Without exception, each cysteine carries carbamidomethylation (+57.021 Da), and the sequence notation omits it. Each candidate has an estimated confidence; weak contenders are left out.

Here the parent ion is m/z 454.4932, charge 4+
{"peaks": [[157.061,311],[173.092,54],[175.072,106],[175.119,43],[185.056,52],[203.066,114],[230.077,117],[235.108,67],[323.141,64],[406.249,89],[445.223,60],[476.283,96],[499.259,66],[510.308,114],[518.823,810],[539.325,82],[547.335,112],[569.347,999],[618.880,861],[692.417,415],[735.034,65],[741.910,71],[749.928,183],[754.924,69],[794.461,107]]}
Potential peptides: {"SDNDFVTPKPRRTKPG": "99%"}
Modified residues: none
Formula: C78H127N25O25
Monoisotopic mass: 1813.9435 Da
Matched intensity: 78%
Backbone bonds with an ion: 8 of 15
Protein: Condensin complex subunit 1 (Ncapd2, Q8K2Z4)
Location: 1323-1338
Species: Mus musculus
Measured neutral mass: 1813.944 Da
Order not shown by the fragments: S1-D2, P8-K9, P10-K14, P15-G16
Fragment annotation: 173.092 is y2; 175.072 is a2; 185.056 is b2-18; 203.066 is b2; 230.077 is internal DN; 406.249 is y7^2; 510.308 is y9-17^2; 518.823 is y9^2; 569.347 is y10^2; 618.880 is y11^2; 692.417 is y12^2; 749.928 is y13^2; 794.461 is y7-17

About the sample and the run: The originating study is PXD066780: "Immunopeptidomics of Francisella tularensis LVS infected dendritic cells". Peptides analyzed as is, no protease digest. Measurements were performed with Q Exactive as the instrument.